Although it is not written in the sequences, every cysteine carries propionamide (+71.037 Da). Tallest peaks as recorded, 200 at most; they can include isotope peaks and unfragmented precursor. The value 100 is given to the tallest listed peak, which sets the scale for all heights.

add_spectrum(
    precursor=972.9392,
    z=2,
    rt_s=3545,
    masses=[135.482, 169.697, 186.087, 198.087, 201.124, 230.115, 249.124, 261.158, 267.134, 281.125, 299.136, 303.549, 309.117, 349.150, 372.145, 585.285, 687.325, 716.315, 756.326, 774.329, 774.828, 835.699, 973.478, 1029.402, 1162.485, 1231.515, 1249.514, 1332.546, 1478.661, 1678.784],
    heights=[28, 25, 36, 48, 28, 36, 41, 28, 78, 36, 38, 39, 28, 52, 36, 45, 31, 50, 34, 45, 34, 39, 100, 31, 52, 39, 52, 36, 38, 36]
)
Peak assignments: y2 at 267.134; b2 at 186.087; b3 at 349.150; b5 at 585.285; b6 at 716.315; b12 at 1162.485; b13 at 1249.514; b15 at 1478.661; y2-H2O at 249.124; b7-NH3 at 756.326; b13-H2O at 1231.515; b14-H2O at 1332.546; b16-H2O++ at 774.329; int SL at 201.124; int TQ at 230.115; int LF at 261.158; b16-H2O++ M+1 at 774.828
Potential peptides:
  GQYVHMGSSGSASTQSLFT (probable, 90%)
Formula: C82H125N23O30S
Calculated mass: 1943.8683 Da
Precursor mass error: -2.3 ppm
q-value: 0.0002
From protein: Fructose-bisphosphate aldolase B (ALDOB, Q3T0S5)
Protein positions: 341-359
Organism: Bos taurus
Neutral mass: 1943.864 Da
Termini: one end was not made by the enzyme
Order taken from the database: G1-Q2, V4-H5, G7-A12, T14-Q15, S16-L17, F18-T19

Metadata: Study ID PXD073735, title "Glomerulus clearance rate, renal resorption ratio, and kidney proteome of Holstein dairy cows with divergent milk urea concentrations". The sample was prepared from Bos taurus. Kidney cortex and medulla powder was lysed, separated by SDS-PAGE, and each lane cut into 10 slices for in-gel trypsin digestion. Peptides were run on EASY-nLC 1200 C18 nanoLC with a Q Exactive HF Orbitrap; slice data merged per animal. Experimental condition: strain: German Holstein; material: kidney cortex and medulla; medium: total mixed ration, 15% crude protein. Digested with trypsin. For these measurements the instrument was Q Exactive HF.